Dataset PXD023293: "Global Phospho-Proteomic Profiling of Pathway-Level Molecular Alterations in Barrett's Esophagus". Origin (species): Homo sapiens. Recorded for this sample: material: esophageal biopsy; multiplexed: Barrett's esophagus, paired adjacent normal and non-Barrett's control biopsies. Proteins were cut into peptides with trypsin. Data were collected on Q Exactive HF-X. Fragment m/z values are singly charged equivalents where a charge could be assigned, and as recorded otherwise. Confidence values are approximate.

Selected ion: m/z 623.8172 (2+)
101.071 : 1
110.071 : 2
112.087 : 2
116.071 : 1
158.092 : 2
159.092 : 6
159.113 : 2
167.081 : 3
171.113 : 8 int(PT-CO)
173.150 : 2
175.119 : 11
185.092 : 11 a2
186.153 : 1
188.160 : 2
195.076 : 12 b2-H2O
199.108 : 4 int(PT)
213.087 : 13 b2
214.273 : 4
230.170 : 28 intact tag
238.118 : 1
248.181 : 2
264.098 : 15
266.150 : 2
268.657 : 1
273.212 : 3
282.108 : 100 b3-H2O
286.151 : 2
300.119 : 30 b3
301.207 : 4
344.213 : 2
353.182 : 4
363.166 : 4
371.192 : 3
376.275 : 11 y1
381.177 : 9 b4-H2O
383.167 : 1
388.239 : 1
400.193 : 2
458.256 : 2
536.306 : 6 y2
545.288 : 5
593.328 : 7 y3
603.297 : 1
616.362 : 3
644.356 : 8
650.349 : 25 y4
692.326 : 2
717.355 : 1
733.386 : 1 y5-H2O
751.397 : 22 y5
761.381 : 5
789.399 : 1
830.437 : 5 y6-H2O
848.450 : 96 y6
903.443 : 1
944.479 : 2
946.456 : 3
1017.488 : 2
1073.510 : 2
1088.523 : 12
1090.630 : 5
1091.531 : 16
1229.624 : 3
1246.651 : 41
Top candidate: DPSVPTGGC[+57.0215]K[+229.1629]
Chance of being right: 99%
Mods: carbamidomethylation on C9 and a TMT 6/10/11-plex tag on K10
Formula: C49[13C]4H88N13[15N]O18S
Intensity explained: 66%
Bond coverage: 8 of 9
Observed mass: 1245.620 Da
Order not fixed by the main ion series: D1-P2